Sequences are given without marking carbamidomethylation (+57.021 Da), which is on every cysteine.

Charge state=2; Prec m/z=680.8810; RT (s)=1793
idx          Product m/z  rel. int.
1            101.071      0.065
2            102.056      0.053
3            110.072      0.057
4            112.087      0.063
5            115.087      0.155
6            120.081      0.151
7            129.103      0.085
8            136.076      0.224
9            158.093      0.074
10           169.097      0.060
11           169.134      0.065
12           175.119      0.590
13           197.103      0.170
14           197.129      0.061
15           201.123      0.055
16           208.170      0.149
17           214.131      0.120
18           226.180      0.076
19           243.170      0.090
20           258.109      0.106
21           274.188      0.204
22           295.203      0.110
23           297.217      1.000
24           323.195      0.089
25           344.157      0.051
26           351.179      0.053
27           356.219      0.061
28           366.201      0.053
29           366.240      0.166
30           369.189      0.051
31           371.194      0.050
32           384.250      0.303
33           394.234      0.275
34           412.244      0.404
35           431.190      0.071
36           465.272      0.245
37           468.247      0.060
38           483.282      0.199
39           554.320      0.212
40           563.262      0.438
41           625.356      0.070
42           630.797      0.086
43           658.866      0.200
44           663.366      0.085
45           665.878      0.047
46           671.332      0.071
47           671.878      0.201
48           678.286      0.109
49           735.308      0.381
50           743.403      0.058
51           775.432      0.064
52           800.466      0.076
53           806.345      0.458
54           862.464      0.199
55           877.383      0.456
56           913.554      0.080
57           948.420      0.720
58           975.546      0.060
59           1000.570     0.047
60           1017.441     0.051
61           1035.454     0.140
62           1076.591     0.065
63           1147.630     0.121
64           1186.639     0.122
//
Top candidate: GRATISTLLSGER
Match confidence: firm, 99%
Matched intensity: 22%
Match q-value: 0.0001
Protein match: Flp pilus assembly protein CpaB (MXAN_4652, Q1D3F5)
Species: Myxococcus xanthus
Measured neutral mass: 1359.747 Da
Ion assignments: [(175.119, "y1"), (775.432, "y7"), (862.464, "y8"), (975.546, "y9"), (1076.591, "y10"), (1147.630, "y11"), (214.131, "b2"), (800.466, "b8"), (913.554, "b9"), (1000.570, "b10"), (1186.639, "b12"), (158.093, "y1-NH3"), (344.157, "y3-NH3"), (431.190, "y4-NH3"), (197.103, "b2-NH3"), (369.189, "b4-NH3"), (671.878, "precursor-H2O++"), (102.056, "E immonium"), (112.087, "R-NH3 immonium")]

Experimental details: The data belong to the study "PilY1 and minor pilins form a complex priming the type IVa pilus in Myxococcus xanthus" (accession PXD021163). Origin (species): Myxococcus xanthus DK 1622. Sample details: strain: DK1622 derivative. Enzymatic digestion was performed using trypsin. The peptides were measured on Q Exactive.